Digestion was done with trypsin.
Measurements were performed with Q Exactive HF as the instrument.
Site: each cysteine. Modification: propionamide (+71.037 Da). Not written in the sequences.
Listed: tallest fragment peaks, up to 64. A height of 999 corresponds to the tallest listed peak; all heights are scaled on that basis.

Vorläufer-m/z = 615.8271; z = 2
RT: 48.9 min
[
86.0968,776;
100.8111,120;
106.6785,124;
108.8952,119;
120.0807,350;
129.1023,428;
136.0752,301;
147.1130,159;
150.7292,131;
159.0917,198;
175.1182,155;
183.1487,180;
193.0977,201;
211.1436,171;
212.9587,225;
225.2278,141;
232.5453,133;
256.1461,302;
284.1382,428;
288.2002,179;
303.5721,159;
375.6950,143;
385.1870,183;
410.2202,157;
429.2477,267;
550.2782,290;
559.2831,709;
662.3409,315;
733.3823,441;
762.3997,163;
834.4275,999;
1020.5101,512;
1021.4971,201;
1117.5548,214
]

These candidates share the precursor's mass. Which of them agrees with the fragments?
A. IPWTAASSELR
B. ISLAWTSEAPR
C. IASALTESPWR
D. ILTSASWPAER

Option A.

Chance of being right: 99%
Peak annotations:
834.43  y8
86.10  imm(L/I)
559.28  y10++
1020.51  y9
733.38  y7
284.14  internal PW
662.34  y6
550.28  y10-H2O++
1117.55  y10
159.09  imm(W)
385.19  internal PWT
183.15  a2
288.20  y2
211.14  b2
175.12  y1